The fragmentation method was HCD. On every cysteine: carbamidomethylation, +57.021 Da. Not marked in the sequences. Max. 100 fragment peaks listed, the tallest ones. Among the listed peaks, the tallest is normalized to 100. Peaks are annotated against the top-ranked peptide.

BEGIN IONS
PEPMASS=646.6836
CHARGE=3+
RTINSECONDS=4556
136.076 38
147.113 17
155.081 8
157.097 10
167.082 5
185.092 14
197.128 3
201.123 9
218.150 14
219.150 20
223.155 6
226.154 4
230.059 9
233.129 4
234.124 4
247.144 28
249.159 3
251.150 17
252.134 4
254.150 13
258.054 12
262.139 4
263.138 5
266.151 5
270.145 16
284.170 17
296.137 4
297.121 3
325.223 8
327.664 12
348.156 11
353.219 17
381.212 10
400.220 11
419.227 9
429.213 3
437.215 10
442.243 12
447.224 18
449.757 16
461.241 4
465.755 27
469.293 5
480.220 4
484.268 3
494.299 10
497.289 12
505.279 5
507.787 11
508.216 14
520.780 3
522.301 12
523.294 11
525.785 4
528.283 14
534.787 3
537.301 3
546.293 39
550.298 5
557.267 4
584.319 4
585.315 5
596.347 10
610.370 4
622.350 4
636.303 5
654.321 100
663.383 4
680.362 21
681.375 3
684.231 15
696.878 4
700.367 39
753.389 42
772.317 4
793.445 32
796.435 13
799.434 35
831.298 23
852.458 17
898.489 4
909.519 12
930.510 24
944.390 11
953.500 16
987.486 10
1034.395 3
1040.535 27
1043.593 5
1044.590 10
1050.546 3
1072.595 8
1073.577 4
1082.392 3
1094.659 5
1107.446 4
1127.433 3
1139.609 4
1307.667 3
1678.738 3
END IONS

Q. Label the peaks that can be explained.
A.
  136.076 imm Y
  147.113 y1
  155.081 int. PG
  157.097 a2
  167.082 b2-H2O
  185.092 b2
  197.128 int. VP
  201.123 int. TV
  254.150 int. VPG
  263.138 int. VY
  266.151 b3-H2O
  284.170 y2
  296.137 int. SAH
  327.664 y6++
  353.219 int. VPGV
  419.227 a4
  429.213 b4-H2O
  442.243 y4
  447.224 b4
  508.216 int. PDSAH
  528.283 b5-H2O
  546.293 b5
  557.267 y5
  654.321 y6
  696.878 y14++
  700.367 b7
  753.389 y7
  799.434 b8
  852.458 y8
  953.500 y9
  1040.535 y10
  1139.609 y11

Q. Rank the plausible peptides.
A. PSVYVPGVVSTVVPDSAHK, probability 99%
Apparently also in the isolation window: VFLHLADIYAK (2+, m/z 645.37): y2 218.150, b2 247.144, y3 381.212, y4 494.299, b4 497.289, b5 610.370, y6 680.362, y7 793.445, b7 796.435, b8 909.519, y8 930.510, y9 1043.593